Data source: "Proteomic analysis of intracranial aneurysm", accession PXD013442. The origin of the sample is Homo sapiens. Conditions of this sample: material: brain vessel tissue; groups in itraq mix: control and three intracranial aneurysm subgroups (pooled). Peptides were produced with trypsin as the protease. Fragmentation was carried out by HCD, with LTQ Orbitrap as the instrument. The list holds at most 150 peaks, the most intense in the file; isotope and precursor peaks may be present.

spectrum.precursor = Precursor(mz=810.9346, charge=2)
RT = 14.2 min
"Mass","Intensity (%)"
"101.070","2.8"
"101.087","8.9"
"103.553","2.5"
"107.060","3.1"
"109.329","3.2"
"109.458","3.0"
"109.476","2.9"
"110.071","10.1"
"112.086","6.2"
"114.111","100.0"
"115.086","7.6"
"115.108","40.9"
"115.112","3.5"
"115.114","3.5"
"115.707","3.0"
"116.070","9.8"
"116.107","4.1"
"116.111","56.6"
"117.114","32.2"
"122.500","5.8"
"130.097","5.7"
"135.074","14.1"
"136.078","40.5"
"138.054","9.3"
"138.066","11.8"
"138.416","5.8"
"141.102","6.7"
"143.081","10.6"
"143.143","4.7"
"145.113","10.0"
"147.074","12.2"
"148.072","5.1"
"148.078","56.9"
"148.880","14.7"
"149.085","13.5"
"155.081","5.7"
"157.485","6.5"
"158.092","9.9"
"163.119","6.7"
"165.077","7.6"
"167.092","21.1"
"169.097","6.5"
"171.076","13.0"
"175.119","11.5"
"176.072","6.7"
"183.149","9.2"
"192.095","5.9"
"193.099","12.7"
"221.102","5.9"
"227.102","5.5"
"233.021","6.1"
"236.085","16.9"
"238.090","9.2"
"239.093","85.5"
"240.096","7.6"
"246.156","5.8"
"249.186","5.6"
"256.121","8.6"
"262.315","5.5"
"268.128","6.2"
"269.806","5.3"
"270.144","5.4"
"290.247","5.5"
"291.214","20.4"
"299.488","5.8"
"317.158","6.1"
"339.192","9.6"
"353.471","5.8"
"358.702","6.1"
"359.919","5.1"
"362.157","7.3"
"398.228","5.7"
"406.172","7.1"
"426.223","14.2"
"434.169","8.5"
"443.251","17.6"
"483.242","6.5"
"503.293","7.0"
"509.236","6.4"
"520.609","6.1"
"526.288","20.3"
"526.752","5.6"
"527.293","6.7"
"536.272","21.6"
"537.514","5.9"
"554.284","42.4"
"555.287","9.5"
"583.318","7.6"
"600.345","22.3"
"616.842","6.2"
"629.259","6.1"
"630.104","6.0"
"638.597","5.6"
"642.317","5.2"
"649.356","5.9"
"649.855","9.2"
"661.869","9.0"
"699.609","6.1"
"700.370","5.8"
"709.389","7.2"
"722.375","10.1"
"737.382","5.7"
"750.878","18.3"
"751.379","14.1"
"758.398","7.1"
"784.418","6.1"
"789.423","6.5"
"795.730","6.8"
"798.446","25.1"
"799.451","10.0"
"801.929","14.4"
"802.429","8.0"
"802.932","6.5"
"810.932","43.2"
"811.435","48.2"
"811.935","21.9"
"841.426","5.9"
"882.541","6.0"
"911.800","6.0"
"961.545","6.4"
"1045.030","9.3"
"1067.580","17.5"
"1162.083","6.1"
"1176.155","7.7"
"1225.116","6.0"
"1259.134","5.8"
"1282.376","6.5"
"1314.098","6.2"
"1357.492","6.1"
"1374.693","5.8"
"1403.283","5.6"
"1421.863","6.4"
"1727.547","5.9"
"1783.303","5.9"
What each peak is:
175.12,y1 +R
503.29,y4 +LQS
600.35,y5 +P
798.45,y7 +PT
1067.58,y10 +PAT
339.19,b1 +[iTRAQ4plex]-H[Carbamidomethyl]
426.22,b2 +S
554.28,b3 +Q
722.38,b5 +PA
158.09,y1-NH3
583.32,y5-NH3
536.27,b3-H2O
398.23,a2
526.29,a3
801.93,prec-H2O^2+
810.93,prec^2+
270.14,int PAT
101.07,Q immonium
110.07,H immonium
112.09,R-NH3 immonium
114.11,reporter ion
115.11,reporter ion
115.11,reporter ion
115.11,reporter ion
116.11,reporter ion
116.11,reporter ion
117.11,reporter ion
527.29,a3 isotope
555.29,b3 isotope
799.45,y7 isotope
802.43,prec-H2O^2+ isotope
802.93,prec-H2O^2+ 2nd isotope
811.44,prec^2+ isotope
811.94,prec^2+ 2nd isotope
Proposed sequence: [iTRAQ4plex]-H[Carbamidomethyl]SQPATPTPLQSR
Match probability: 90%
Elemental formula: C66[13C]3H113N22[15N]O22; Calculated mass: 1619.8502 Da; Intensity explained: 42%; Cleavages seen: 8 of 12; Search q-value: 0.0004; Source protein: PDZ and LIM domain protein 7 (PDLIM7, Q9NR12); Protein's organism: Homo sapiens